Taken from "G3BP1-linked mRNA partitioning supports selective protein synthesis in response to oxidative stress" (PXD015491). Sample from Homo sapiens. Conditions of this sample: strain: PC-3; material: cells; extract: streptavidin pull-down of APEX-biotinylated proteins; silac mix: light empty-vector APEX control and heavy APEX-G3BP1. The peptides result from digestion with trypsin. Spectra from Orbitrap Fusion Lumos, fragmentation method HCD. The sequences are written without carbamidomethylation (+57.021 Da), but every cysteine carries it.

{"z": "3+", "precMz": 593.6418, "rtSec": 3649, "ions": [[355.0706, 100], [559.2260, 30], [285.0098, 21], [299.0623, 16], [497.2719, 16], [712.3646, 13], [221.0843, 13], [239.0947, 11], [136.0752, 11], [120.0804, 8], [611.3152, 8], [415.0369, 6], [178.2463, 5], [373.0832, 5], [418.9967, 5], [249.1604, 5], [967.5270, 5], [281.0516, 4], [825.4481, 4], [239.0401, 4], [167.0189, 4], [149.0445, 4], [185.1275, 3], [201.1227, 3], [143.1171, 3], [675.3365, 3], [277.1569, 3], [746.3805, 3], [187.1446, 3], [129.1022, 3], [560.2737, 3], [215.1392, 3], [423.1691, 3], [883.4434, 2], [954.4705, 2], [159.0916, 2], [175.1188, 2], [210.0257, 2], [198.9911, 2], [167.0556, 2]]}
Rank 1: YIMQYIAAITNPSQR[+10.0083] - secure
Modifications: a heavy SILAC label on R15; Molecular formula: C73[13C]6H125N17[15N]4O23S; Calculated monoisotopic mass: 1777.9061 Da; Mass error: -1.4 ppm; Intensity explained: 22%; Cleavages seen: 8 of 14; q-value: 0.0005; Source protein: Unconventional myosin-Id (MYO1D, O94832); Species: Homo sapiens; Residues whose order the peaks leave open: Y1-I2, M3-I6, P12-Q14
Ion assignments:
* 136.0752 = imm Y
* 185.1275 = y_1
* 249.1604 = a_2
* 277.1569 = b_2
* 423.1691 = MQY internal
* 497.2719 = y_4
* 611.3152 = y_5
* 712.3646 = y_6
* 825.4481 = y_7
* 883.4434 = b_7
* 954.4705 = b_8
* 967.5270 = y_9